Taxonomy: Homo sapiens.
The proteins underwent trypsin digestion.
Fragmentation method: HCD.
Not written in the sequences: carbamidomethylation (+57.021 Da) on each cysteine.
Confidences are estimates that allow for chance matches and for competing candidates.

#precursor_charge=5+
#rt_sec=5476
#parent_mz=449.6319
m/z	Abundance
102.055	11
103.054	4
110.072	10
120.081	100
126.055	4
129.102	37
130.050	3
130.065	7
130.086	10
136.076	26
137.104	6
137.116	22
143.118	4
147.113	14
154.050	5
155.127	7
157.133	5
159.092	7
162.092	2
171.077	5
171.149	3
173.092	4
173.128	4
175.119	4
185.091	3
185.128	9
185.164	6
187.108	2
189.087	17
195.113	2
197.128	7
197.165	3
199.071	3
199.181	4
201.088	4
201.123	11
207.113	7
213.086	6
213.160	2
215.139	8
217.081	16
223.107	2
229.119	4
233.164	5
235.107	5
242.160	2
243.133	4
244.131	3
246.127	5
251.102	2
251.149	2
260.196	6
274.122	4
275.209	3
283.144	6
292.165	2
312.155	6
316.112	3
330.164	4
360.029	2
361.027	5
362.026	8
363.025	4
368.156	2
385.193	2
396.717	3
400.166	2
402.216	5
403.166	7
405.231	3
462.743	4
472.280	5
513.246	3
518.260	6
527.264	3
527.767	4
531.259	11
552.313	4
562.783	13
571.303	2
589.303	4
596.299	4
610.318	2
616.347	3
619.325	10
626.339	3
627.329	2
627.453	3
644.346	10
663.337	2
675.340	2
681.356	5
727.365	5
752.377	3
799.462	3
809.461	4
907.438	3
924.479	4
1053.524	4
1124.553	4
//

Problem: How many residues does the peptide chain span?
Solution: 18 residues in total.

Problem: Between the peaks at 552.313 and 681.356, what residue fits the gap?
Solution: With a residue mass of 129.043, glutamate (E) matches the gap of 129.043.

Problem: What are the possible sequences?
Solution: KCLELFSELAEDKENYKK
Probability correct: 99%

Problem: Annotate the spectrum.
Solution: imm(E) 102.055, imm(F) 120.081, y_1-H2O 129.102, y_1-NH3 130.086, imm(Y) 136.076, y_1 147.113, int(LA-CO) 157.133, int(AE-CO) 173.092, int(LA) 185.128, int(SE-CO) 189.087, int(SE-H2O) 199.071, int(AE) 201.088, int(FS-CO) 207.113, int(LE-CO) 215.139, int(SE) 217.081, int(FS) 235.107, int(LE) 243.133, int(DK) 244.131, int(CL-CO) 246.127, int(CL) 274.122, y_2 275.209, int(YK) 292.165, int(SEL-H2O) 312.155, int(AED) 316.112, int(SEL) 330.164, b_3-NH3 385.193, y_6-NH3++ 396.717, b_3 402.216, int(CLE) 403.166, y_6++ 405.231, y_7++ 462.743, b_4-H2O 513.246, y_8-H2O++ 518.260, y_8++ 527.264, b_4 531.259, y_4 552.313, y_9++ 562.783, b_10++ 596.299, y_10-H2O++ 610.318, a_5 616.347, y_10++ 619.325, b_5-H2O 626.339, b_5 644.346, y_5-H2O 663.337, y_11-NH3++ 675.340, y_5 681.356, y_12++ 727.365, y_6 809.461, y_7 924.479, y_8 1053.524, y_9 1124.553

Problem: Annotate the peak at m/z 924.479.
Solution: The identity of the m/z 924.479 peak is y_7: the last 7 residues (DKENYKK), charge 1+.

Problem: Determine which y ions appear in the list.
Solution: y1, y2, y4, y5, y6, y7, y8, y9, y10 and y12.